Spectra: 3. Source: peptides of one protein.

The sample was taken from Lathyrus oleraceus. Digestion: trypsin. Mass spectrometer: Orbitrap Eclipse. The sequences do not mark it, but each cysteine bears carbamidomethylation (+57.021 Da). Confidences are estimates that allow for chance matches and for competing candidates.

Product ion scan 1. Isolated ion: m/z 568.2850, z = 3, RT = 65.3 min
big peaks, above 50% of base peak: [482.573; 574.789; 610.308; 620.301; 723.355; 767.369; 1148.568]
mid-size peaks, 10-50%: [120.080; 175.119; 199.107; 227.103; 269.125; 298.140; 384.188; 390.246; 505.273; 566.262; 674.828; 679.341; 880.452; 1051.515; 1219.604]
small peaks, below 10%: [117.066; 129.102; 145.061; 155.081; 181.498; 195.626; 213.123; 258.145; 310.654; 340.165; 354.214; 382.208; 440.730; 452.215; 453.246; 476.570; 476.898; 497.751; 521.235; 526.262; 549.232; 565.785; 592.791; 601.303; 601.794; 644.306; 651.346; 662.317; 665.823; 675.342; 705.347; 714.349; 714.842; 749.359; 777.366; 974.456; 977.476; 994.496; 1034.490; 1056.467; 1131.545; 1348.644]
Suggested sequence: SGLPEAPGNLFDDSKR
Confidence: 0.99
Also possible: nothing close
Peak labels:
  574.789 y10^2+
  1148.568 y10
  482.573 y13^3+
  723.355 y13^2+
  610.308 y11^2+
  767.369 y6
  620.301 y5
  227.103 int PE
  298.140 int PEA
  199.107 int PE-28
  505.273 y4
  120.080 F immonium
  1051.515 y9
  1219.604 y11
  880.452 y7
  390.246 y3
  674.828 y12^2+
  384.188 y6^2+
  175.119 y1
  269.125 int PGN
  258.145 b3
  601.794 y11-17^2+
  665.823 y12-18^2+
  994.496 y8
  526.262 y9^2+
  382.208 int PGNL
  714.842 y13-17^2+
  1348.644 y12
  452.215 int PEAPG
  1131.545 y10-17
  601.303 y11-18^2+
  440.730 y7^2+
  145.061 b2
  1034.490 y9-17
  310.654 y5^2+
  644.306 int PGNLFD
  565.785 y10-18^2+
  749.359 y6-18
  497.751 y8^2+
  714.349 y13-18^2+
  155.081 int PG
  977.476 y8-17
  195.626 y3^2+
  117.066 a2

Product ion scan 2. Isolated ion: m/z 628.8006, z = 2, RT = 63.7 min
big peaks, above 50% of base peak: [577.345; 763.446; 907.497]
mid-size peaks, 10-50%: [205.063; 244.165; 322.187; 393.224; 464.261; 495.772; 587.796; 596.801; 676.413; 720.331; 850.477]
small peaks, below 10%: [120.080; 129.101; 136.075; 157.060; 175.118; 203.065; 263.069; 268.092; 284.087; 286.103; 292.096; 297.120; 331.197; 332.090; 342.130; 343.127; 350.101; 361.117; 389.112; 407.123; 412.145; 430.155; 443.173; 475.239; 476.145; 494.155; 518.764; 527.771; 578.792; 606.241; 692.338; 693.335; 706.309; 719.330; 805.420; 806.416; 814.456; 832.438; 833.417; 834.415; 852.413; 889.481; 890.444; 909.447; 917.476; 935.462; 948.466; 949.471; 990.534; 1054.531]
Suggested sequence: SDM(+15.99)GSSVLAAFR
Confidence: 0.99
Also possible: nothing close
Peak labels:
  907.497 y9
  763.446 y7
  577.345 y5
  464.261 y4
  850.477 y8
  676.413 y6
  596.801 prec-64^2+
  393.224 y3
  495.772 y10-64^2+
  322.187 y2
  205.063 int M(+15.99)G
  175.118 y1
  350.101 b3
  990.534 y10-64
  889.481 y9-18
  263.069 int DM(+15.99)
  430.155 b5-64
  286.103 b3-64
  518.764 y10-18^2+
  527.771 y10^2+
  332.090 b3-18
  1054.531 y10
  407.123 b4
  203.065 b2
  494.155 b5
  120.080 F immonium
  343.127 b4-64
  389.112 b4-18
  476.145 b5-18
  292.096 int M(+15.99)GS

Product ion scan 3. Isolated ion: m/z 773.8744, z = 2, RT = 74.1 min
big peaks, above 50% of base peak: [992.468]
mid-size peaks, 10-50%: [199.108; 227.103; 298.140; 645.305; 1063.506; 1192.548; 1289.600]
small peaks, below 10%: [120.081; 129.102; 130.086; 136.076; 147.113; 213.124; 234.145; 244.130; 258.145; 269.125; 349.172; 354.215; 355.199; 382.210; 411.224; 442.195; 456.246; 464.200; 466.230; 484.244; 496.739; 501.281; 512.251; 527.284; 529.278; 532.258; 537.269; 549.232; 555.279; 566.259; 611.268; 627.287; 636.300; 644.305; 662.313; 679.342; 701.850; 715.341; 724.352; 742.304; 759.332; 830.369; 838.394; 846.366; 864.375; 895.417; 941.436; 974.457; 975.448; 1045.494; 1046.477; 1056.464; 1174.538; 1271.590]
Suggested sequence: SGLPEAPGNLFDDSK
Confidence: 0.99
Also possible: nothing close
Peak labels:
  992.468 y9
  645.305 y12^2+
  1063.506 y10
  227.103 int PE
  298.140 int PEA
  1289.600 y12
  199.108 int PE-28
  1192.548 y11
  895.417 y8
  527.284 a6
  611.268 y5
  234.145 y2
  532.258 y10^2+
  496.739 y9^2+
  644.305 int PGNLFD
  974.457 y9-18
  464.200 y4
  724.352 y6
  555.279 b6
  636.300 y12-18^2+
  349.172 y3
  1174.538 y11-18
  838.394 y7
  1045.494 y10-18
  258.145 b3
  537.269 b6-18
  484.244 b5
  269.125 int PGN
  382.210 int PGNL
  129.102 y1-18
  456.246 a5
  529.278 int PGNLF
  975.448 y9-17
  147.113 y1
  701.850 y13^2+
  355.199 b4
  120.081 F immonium
  466.230 b5-18
  566.259 int PEAPGN
  1271.590 y12-18
  130.086 y1-17
  1046.477 y10-17
  411.224 int LPEA

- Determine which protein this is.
  Uncharacterized protein (KIW84_053784, A0A9D5AH90, Pisum sativum).

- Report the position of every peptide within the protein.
  SDMGSSVLAAFR (146-157), SGLPEAPGNLFDDSK (168-182), SGLPEAPGNLFDDSKR (168-183).

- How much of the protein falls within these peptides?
  28 of 232 amino acid residues (12%).